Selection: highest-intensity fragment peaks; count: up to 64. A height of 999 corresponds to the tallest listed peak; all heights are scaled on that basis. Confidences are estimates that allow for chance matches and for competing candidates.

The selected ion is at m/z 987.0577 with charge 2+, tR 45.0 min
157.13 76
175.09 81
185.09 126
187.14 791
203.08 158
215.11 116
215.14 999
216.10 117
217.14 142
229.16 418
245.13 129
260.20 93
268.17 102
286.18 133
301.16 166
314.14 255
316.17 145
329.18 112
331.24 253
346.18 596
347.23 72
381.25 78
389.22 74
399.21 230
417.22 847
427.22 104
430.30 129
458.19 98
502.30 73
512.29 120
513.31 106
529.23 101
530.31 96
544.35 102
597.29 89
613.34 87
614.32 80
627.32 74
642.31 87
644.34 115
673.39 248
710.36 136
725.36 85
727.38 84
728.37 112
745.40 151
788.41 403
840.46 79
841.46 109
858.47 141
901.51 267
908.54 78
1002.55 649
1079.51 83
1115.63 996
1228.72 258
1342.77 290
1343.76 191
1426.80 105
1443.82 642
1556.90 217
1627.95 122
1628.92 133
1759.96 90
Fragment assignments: internal MA-CO 175.09, a2 187.14, internal MA 203.08, b2 215.14, internal TN 216.10, internal LM-CO 217.14, internal LM 245.13, y2 260.20, internal AIT-H2O 268.17, internal AIT 286.18, internal LMA 316.17, internal ITN 329.18, y3 331.24, b3 346.18, a4 389.22, b4-H2O 399.21, b4 417.22, y4 430.30, internal DENV 458.19, a5 502.30, b5-H2O 512.29, b5 530.31, y5 544.35, b6-H2O 613.34, y6 673.39, b7-H2O 727.38, b7-NH3 728.37, b7 745.40, y7 788.41, b8-H2O 840.46, b8-NH3 841.46, b8 858.47, y8 901.51, y9 1002.55, y10 1115.63, y11 1228.72, y12 1342.77, y13-NH3 1426.80, y13 1443.82, y14 1556.90, y15 1627.95
Top hit: TLMAITNILTIDENVAIK
Reliability: 99%
Could also be: -
Modified residues: none | Molecular formula: C87H153N21O28S | Precursor error: +4.8 ppm | Explained intensity: 79% | Bonds covered: 15 of 17 | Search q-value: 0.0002 | Residues whose order the peaks leave open: T1-L2, I17-K18

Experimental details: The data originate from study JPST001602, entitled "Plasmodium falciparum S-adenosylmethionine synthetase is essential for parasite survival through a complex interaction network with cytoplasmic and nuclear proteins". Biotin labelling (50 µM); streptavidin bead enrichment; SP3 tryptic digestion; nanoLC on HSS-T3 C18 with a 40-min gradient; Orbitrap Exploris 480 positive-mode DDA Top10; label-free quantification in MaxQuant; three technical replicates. Experimental condition: organism: Plasmodium falciparum; strain: NF54; extract: streptavidin pull-down of biotinylated proteins; method: nanoLC-MS/MS Orbitrap Exploris 480 DDA positive mode. The proteins underwent trypsin digestion. Fragmentation: HCD.